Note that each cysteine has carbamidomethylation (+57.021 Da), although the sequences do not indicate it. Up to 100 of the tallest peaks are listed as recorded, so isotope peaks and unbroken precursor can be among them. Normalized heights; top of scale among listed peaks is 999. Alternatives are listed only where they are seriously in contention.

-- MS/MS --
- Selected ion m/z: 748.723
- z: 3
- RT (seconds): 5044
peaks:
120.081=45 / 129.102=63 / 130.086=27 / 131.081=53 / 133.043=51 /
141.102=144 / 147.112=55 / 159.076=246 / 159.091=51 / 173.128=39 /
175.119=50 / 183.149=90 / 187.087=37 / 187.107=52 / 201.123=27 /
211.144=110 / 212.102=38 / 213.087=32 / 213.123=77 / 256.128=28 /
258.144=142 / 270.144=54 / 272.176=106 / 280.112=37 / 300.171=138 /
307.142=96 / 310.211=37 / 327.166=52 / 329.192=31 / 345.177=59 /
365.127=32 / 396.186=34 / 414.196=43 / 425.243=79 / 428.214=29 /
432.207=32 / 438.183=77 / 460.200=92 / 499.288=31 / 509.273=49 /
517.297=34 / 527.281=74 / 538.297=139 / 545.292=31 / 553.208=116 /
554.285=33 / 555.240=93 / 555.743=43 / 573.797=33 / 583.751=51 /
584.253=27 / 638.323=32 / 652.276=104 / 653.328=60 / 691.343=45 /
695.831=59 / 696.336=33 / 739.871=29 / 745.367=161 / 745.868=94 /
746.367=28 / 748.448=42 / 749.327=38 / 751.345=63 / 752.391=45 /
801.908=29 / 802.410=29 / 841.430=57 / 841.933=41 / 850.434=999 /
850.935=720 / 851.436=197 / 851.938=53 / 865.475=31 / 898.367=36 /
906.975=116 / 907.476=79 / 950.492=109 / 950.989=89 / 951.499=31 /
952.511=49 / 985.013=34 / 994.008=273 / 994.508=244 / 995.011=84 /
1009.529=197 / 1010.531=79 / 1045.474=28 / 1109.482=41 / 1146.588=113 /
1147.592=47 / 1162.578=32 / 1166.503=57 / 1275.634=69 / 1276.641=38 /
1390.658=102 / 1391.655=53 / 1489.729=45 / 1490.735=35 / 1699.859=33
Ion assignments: 131.08 -> a(2), 159.08 -> b(2), 173.13 -> int SL-CO, 175.12 -> y(1), 183.15 -> int LP-CO, 187.11 -> int VS, 201.12 -> int SL, 211.14 -> int LP, 258.14 -> b(3), 310.21 -> int PIV, 327.17 -> y(5)^2+, 345.18 -> b(4), 414.20 -> b(5)-H2O, 432.21 -> b(5), 517.30 -> a(6), 527.28 -> b(6)-H2O, 538.30 -> y(4), 545.29 -> b(6), 554.29 -> int PIVDE, 573.80 -> y(10)^2+, 638.32 -> y(11)^2+, 653.33 -> y(5), 691.34 -> int PIVDEH, 695.83 -> y(12)^2+, 696.34 -> y(12)^2+ M+1, 745.37 -> y(13)^2+, 745.87 -> y(13)^2+ M+1, 746.37 -> y(13)^2+ M+2, 752.39 -> y(6), 801.91 -> y(14)^2+, 802.41 -> y(14)^2+ M+1, 841.43 -> y(15)-H2O^2+, 841.93 -> y(15)-H2O^2+ M+1, 850.43 -> y(15)^2+, 850.94 -> y(15)^2+ M+1, 851.44 -> y(15)^2+ M+2, 851.94 -> y(15)^2+ M+3, 865.48 -> y(7), 906.98 -> y(16)^2+, 907.48 -> y(16)^2+ M+1, 950.49 -> y(17)^2+, 950.99 -> y(17)^2+ M+1, 951.50 -> y(17)^2+ M+2, 952.51 -> y(8), 985.01 -> y(18)-H2O^2+, 994.01 -> y(18)^2+, 994.51 -> y(18)^2+ M+1, 995.01 -> y(18)^2+ M+2, 1009.53 -> y(9), 1010.53 -> y(9) M+1, 1146.59 -> y(10), 1147.59 -> y(10) M+1, 1275.63 -> y(11), 1276.64 -> y(11) M+1, 1390.66 -> y(12), 1391.66 -> y(12) M+1, 1489.73 -> y(13), 1490.74 -> y(13) M+1, 1699.86 -> y(15)
Matches: {"TGVSSLPIVDEHGSLVDIYSR": "firm, 99%"}
Calculated mass: 2243.1434 Da | Bond coverage: 17 of 20 | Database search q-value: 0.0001 | Residues the ladder does not order: T1-G2, I18-S20

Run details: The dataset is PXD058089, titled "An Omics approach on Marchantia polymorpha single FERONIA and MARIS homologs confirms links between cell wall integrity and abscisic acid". Sample species: Marchantia polymorpha. The digestion used trypsin. Precursors were fragmented using HCD; instrument: Q Exactive Plus.